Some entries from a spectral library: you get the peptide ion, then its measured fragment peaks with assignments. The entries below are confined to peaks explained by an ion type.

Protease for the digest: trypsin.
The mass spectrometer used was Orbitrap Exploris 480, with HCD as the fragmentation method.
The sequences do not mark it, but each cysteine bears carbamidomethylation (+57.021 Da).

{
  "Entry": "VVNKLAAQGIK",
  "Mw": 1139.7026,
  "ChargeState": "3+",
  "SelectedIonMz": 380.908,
  "peaks": [[115.087, 28, "internal AA-CO"], [129.102, 100, "y1-H2O"], [130.086, 21, "y1-NH3"], [143.082, 16, "internal AA"], [147.113, 39, "y1"], [157.134, 12, "internal LA-CO"], [171.149, 89, "a2"], [185.129, 9, "internal LA"], [199.145, 21, "b2"], [214.118, 10, "internal VN"], [243.145, 25, "internal NK"], [317.219, 16, "y3"], [356.229, 10, "internal NKL"], [414.769, 23, "y8²⁺"], [428.253, 9, "y4-NH3"], [445.277, 9, "y4"], [463.277, 21, "y9-NH3²⁺"], [471.790, 45, "y9²⁺"], [512.813, 13, "y10-NH3²⁺"], [516.315, 25, "y5"], [521.325, 36, "y10²⁺"], [587.352, 72, "y6"], [700.435, 86, "y7"], [828.530, 18, "y8"]]
}
Certainty: firm

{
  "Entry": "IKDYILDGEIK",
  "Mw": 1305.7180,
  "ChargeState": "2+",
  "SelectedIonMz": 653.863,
  "peaks": [[129.102, 100, "y1-H2O"], [136.076, 14, "immonium Y"], [147.113, 17, "y1"], [597.326, 25, "y10²⁺"], [674.377, 18, "y6"], [950.521, 14, "y8"], [1065.547, 59, "y9"]]
}
Certainty: good